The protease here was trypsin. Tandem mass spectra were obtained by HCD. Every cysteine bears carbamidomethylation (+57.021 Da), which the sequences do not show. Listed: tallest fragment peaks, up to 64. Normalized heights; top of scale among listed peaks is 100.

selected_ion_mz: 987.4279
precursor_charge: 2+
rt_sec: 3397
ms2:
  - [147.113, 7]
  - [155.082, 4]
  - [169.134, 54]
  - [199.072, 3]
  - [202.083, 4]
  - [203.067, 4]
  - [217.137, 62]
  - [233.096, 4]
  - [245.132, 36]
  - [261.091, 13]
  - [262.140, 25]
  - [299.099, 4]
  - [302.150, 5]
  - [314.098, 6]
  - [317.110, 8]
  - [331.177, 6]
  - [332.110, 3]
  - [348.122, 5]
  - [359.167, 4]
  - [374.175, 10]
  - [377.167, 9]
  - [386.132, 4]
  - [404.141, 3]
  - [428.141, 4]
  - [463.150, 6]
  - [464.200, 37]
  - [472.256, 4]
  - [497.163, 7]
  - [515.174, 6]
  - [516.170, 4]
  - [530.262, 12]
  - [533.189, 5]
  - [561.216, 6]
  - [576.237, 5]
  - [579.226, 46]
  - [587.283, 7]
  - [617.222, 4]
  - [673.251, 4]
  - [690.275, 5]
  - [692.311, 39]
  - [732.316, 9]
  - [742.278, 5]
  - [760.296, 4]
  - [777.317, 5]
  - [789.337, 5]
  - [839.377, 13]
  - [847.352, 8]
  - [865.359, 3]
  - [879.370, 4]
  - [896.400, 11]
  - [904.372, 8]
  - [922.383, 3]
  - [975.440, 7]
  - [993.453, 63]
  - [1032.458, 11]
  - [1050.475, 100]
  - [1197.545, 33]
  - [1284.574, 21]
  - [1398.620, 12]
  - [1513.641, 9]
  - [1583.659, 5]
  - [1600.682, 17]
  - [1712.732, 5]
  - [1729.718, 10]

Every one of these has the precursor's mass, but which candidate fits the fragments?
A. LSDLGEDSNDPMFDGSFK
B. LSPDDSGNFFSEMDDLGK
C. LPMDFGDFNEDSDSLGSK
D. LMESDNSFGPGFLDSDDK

D.

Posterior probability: 99%
Fragment assignments: 147.113 y1, 155.082 int GP, 202.083 int NS, 203.067 int SD, 217.137 a2, 233.096 int ME-CO, 245.132 b2, 261.091 int ME, 262.140 y2, 299.099 int SDN-H2O, 302.150 int FGP, 314.098 int ESD-H2O, 317.110 int SDN, 332.110 int ESD, 348.122 int MES, 374.175 b3, 377.167 y3, 404.141 int SDNS, 463.150 int MESD, 464.200 y4, 530.262 int PGFLD, 561.216 y5-H2O, 576.237 b5, 579.226 y5, 673.251 b6-NH3, 690.275 b6, 692.311 y6, 777.317 b7, 839.377 y7, 865.359 y16²⁺, 879.370 y8-NH3, 896.400 y8, 975.440 y9-H2O, 993.453 y9, 1032.458 y10-H2O, 1050.475 y10, 1197.545 y11, 1284.574 y12, 1398.620 y13, 1513.641 y14, 1583.659 y15-NH3, 1600.682 y15, 1729.718 y16